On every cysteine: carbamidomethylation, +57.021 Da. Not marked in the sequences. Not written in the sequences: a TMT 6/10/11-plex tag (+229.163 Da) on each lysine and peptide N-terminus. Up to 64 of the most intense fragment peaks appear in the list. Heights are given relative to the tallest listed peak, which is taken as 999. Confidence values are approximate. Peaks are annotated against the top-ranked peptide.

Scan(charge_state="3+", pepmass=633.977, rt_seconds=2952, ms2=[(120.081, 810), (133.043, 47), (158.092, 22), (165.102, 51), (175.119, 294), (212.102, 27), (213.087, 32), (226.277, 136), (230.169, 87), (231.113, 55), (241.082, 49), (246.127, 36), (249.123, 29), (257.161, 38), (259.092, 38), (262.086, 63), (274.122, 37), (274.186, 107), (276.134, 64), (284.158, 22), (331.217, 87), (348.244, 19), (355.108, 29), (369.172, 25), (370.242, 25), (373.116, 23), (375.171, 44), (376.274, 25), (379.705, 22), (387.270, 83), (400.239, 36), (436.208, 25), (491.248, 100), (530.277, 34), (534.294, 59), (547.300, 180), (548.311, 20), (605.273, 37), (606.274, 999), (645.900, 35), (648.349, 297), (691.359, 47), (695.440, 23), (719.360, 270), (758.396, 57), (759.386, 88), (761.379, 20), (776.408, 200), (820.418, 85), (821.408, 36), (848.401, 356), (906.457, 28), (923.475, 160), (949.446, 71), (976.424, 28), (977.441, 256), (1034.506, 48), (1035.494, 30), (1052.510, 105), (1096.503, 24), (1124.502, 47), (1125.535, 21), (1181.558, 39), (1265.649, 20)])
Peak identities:
- y1 +R, 175.119
- y2 +V, 274.186
- y3 +L, 387.270
- y4 +C, 547.300
- y5 +T, 648.349
- y6 +Q, 776.408
- y7 +F, 923.475
- y8 +E, 1052.510
- y9 +E, 1181.558
- b1 +T, 331.217
- b2 +C, 491.248
- b3 +D, 606.274
- b4 +L, 719.360
- b5 +E, 848.401
- b6 +E, 977.441
- b7 +F, 1124.502
- y1-NH3, 158.092
- y2-NH3, 257.161
- y3-NH3, 370.242
- y4-NH3, 530.277
- y6-H2O, 758.396
- y6-NH3, 759.386
- y6-H2O²⁺, 379.705
- y7-NH3, 906.457
- y8-H2O, 1034.506
- y8-NH3, 1035.494
- a4, 691.359
- a6, 949.446
- internal EE-H2O, 241.082
- internal CL-CO, 246.127
- internal EE, 259.092
- internal TC, 262.086
- internal CL, 274.122
- internal FQ, 276.134
- internal TCL, 375.171
- F immonium, 120.081
- C(cam) immonium, 133.043
- whole tag, 230.169
Proposed peptide: TCDLEEFQTCLVR
Match probability: 0.99
Could also be: none in contention
Modifications: only the fixed ones
Monoisotopic mass: 1898.9069 Da
Backbone bonds with an ion: 12 of 12
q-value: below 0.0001
Protein match: Zinc phosphodiesterase ELAC protein 2 (ELAC2, Q9BQ52)
Residues: 631-643
Species: Homo sapiens

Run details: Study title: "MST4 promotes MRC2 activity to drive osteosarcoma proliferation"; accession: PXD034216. Species sampled: Homo sapiens. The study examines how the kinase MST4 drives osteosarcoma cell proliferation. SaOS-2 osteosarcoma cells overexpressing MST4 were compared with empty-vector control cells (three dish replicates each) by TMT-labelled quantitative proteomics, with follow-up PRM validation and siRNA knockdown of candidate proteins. Sample details: strain: SaOS-2; material: osteosarcoma cells; tmt mix: MST4 overexpression and empty vector control, three replicates each. Enzyme: trypsin. Run on Orbitrap Fusion, fragmented with HCD.